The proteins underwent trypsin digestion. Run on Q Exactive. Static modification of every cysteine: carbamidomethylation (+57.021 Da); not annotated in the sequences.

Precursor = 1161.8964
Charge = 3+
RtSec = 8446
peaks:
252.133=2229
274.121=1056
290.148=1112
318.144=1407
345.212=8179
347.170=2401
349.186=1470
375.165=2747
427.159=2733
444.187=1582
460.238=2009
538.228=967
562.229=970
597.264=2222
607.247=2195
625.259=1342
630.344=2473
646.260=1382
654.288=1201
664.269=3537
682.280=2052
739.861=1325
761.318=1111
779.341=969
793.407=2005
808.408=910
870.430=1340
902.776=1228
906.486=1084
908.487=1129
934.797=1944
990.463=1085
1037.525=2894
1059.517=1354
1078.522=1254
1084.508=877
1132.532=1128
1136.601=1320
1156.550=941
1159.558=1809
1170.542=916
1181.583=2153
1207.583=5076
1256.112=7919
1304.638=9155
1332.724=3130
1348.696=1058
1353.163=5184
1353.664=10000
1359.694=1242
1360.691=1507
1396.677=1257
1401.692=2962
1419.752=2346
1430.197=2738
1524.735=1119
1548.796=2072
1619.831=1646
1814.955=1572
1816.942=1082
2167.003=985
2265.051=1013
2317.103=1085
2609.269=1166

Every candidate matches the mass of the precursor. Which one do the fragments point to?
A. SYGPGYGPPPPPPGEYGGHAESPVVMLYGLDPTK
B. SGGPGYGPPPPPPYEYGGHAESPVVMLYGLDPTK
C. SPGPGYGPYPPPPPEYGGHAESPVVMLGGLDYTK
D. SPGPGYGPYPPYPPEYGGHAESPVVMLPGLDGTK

Final answer: A, SYGPGYGPPPPPPGEYGGHAESPVVMLYGLDPTK. Matches among the b and y ions: 21 for A, 11 for B, 4 for C and 3 for D.

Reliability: 0.90
Fragment matches: {"345.212": "y3", "460.238": "y4", "630.344": "y6", "793.407": "y7", "906.486": "y8", "1037.525": "y9", "1136.601": "y10", "1332.724": "y12", "1419.752": "y13", "1548.796": "y14", "1619.831": "y15", "2317.103": "y22", "1207.583": "y23^2", "1256.112": "y24^2", "1304.638": "y25^2", "1353.163": "y26^2", "1401.692": "y27^2", "1430.197": "y28^2", "1059.517": "y31^3", "1078.522": "y32^3", "625.259": "b6", "682.280": "b7", "779.341": "b8", "870.430": "y16-NH3^2", "444.187": "b5-H2O", "607.247": "b6-H2O", "664.269": "b7-H2O", "761.318": "b8-H2O", "597.264": "a6", "654.288": "a7", "252.133": "internal GPP", "318.144": "internal YGP", "349.186": "internal GPPP", "375.165": "internal YGPG", "1353.664": "y26^2+i"}